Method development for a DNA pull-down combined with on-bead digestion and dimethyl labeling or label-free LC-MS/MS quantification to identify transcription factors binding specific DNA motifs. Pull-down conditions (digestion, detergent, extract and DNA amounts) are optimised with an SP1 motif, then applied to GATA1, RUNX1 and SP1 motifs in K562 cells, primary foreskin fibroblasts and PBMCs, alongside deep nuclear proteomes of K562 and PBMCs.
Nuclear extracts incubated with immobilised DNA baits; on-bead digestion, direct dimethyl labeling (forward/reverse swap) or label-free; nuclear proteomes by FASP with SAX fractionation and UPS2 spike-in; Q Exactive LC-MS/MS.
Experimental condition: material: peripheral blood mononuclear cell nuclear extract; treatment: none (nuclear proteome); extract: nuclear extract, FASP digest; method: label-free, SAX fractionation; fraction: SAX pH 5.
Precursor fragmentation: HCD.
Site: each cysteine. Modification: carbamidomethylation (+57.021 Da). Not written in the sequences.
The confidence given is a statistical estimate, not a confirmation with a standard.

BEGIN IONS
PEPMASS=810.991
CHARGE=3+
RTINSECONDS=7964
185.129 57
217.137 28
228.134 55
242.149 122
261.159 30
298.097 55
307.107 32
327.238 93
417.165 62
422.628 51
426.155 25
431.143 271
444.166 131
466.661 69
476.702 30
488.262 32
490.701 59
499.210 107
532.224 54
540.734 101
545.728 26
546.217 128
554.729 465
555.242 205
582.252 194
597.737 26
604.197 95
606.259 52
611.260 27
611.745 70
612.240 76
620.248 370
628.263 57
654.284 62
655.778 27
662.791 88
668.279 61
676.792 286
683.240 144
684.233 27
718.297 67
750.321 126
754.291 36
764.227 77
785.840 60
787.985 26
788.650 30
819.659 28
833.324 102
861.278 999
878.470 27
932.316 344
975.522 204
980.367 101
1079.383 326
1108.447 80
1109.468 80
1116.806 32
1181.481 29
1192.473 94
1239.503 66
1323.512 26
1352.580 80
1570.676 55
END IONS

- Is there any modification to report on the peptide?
  Nope.

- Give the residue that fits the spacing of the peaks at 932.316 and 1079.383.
  The distance between the peaks is 147.067, which fits the residue mass of phenylalanine (F), 147.068.

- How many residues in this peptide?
  Residue count: 18.

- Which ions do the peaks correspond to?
  307.107  y2
444.166  y3
604.197  y4
764.227  y5
861.278  y6
431.143  y6²⁺
932.316  y7
466.661  y7²⁺
1079.383  y8
1192.473  y9
1323.512  y10
718.297  b5
833.324  b6
417.165  b6²⁺
490.701  b7²⁺
1108.447  b8
554.729  b8²⁺
1239.503  b9
620.248  b9²⁺
1352.580  b10
676.792  b10²⁺
750.321  b11²⁺
1570.676  b12
785.840  b12²⁺
426.155  y3-H2O
422.628  y6-NH3²⁺
545.728  b8-H2O²⁺
546.217  b8-NH3²⁺
668.279  b10-NH3²⁺
261.159  int. LF
298.097  int. CH
683.240  int. PCCHQ

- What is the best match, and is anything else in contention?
  KYCEHDFQMLFAPCCHQC - secure

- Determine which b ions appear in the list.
  b5, b6, b7, b8, b9, b10, b11 and b12.

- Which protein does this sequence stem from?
  LIM and senescent cell antigen-like-containing domain protein 1 (LIMS1, P48059), residues 57 to 74.

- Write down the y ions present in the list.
  y2, y3, y4, y5, y6, y7, y8, y9 and y10.

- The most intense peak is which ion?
  It is y6 at m/z 861.278: the last 6 residues (PCCHQC), charge 1+.